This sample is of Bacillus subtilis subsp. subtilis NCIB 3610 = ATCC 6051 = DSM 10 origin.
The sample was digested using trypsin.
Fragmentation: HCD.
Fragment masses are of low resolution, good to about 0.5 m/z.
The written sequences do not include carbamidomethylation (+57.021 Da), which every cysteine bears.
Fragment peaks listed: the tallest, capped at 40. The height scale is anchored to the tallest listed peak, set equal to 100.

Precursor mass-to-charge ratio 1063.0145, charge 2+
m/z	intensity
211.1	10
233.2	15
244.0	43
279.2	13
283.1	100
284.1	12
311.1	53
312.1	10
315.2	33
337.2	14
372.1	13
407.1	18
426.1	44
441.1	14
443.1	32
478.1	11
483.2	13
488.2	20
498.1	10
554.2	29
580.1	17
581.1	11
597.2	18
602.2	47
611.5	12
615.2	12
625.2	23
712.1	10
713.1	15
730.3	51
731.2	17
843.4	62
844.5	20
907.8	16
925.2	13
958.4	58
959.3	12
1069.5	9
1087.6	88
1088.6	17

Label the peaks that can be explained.
y2	233.2
a2	283.1
b2	311.1
b3	426.1
y4	488.2
b4	554.2
a5	597.2
y5	602.2
b5	625.2
y6	730.3
y6 isotope	731.2
y7	843.4
y7 isotope	844.5
y16²⁺	907.8
b8	925.2
y8	958.4
y8 isotope	959.3
y9-H2O	1069.5
y9	1087.6
y9 isotope	1088.6

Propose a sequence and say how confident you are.
FYDQAGNEIEDLQNRVTL
How sure: 99%

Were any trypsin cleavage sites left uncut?
Count: 1. Location: after R15.